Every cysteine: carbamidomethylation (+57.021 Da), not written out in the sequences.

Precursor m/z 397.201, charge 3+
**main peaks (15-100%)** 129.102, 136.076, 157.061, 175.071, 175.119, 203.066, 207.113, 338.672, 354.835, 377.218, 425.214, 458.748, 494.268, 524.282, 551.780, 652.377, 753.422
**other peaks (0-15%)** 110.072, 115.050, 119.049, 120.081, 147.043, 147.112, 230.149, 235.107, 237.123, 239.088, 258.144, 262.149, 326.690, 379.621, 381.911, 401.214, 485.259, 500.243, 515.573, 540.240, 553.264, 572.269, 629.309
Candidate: SDAYTKVYSR, probability 99%
PTMs: none
Molecular formula: C52H80N14O18
Calculated monoisotopic mass: 1188.5775 Da
Share of listed intensity explained: 58%
Cleavages seen: 9 of 9
Observed mass: 1188.581 Da
Residues the ladder does not order: none
Labelled peaks: imm(Y) = 136.08, y4 = 524.28, y3 = 425.21, b2 = 203.07, y6 = 753.42, a2 = 175.07, y5 = 652.38, y1 = 175.12, y8++ = 494.27, AY-CO internal = 207.11, y9++ = 551.78, y7++ = 458.75, y6++ = 377.22, TK internal = 230.15, AY internal = 235.11, y2 = 262.15, y5++ = 326.69, y8-H2O++ = 485.26

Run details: Derived from Homo sapiens. Experimental condition: material: colorectal tissue, microdissected cells (FFPE); clinical group: adenoma. Digestion protease: trypsin. Frag. method: HCD.